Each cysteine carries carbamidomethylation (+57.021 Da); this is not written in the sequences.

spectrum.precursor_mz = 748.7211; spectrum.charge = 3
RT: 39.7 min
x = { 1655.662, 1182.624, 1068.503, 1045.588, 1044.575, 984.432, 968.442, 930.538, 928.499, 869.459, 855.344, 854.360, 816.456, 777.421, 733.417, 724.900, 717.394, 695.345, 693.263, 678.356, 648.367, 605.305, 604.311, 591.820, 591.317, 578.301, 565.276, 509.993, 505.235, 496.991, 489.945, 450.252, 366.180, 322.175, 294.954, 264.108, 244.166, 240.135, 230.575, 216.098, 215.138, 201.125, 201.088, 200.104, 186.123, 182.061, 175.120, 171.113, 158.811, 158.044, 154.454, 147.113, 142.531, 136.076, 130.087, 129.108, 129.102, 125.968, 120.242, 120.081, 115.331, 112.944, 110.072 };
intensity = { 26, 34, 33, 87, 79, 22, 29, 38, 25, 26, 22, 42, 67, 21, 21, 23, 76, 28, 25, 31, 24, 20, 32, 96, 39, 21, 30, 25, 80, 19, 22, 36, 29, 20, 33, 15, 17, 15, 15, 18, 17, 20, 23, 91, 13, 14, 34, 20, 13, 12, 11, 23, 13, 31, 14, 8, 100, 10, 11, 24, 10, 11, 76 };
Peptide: QRDKLSTFSHNNVIVCLGR
Probability correct: 0.70
Measured neutral mass: 2243.141 Da
Peak annotations:
110.072 imm. H
120.081 imm. F
175.120 y1
591.317 y10^2
717.394 y6
930.538 y8
1044.575 y9
1182.624 b10-H2O

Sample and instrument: Biological source: Homo sapiens. Fragmentation by HCD.